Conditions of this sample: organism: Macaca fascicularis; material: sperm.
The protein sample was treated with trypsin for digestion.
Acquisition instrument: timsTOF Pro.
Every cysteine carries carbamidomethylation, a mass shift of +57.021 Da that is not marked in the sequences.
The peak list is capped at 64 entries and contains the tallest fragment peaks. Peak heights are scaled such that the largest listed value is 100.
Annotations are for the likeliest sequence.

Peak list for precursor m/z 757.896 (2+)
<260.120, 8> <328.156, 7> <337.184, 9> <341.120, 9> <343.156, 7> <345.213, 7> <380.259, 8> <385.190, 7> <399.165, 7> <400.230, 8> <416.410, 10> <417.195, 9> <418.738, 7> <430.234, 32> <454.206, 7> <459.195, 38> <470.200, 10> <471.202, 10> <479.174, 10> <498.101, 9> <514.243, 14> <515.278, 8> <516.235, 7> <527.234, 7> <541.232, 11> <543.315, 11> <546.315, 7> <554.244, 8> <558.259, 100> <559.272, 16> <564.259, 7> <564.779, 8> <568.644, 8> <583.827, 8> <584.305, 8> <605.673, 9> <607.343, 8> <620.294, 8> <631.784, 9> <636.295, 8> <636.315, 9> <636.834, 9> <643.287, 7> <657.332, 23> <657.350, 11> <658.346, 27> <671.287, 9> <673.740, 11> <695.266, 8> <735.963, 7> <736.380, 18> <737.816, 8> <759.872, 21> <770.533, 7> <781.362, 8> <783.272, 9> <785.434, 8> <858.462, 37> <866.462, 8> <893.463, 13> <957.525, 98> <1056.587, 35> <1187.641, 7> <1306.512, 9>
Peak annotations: 328.156 = internal GAAQ | 417.195 = internal TDLS | 430.234 = y(4) | 459.195 = b(5) | 541.232 = b(6)-17 | 543.315 = y(5) | 558.259 = b(6) | 583.827 = y(11)-18^2+ | 584.305 = y(11)-17^2+ | 657.332 = b(7) | 658.346 = y(6) | 858.462 = y(8) | 957.525 = y(9) | 1056.587 = y(10)
Rank 1: MGAAQVVVTDLSAPR, probability 0.90
Molecular formula: C64H111N19O21S
Matched intensity: 49%
Bonds covered: 6 of 14
Stretches of unproven order: M1-Q5, V8-T9, S12-R15